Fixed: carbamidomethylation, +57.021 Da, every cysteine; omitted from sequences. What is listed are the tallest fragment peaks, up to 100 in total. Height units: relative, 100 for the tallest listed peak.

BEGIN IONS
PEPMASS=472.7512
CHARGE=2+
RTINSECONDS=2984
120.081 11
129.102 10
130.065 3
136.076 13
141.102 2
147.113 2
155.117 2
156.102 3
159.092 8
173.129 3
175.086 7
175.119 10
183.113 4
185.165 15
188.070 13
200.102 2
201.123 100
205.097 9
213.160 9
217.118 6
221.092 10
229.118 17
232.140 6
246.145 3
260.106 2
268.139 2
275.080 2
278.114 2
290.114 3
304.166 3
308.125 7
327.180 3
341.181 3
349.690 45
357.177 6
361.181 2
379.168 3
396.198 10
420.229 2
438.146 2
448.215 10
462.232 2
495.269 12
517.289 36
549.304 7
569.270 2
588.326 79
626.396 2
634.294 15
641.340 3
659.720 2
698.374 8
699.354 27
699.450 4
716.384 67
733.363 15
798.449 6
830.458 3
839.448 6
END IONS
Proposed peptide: DIQAGRVW, probability 98%
Chemical formula: C42H65N13O12
Mass error: +0.3 ppm
Termini: one end was not made by the enzyme
Ions assigned: 159.092 = imm(W), 200.102 = int(QA), 201.123 = a2, 205.097 = y1, 229.118 = b2, 304.166 = y2, 357.177 = b3, 517.289 = y4, 588.326 = y5, 641.340 = b6, 699.354 = y6-NH3, 716.384 = y6

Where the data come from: Proteins were cut into peptides with trypsin. The instrument in this experiment was Q Exactive; ions were fragmented by HCD.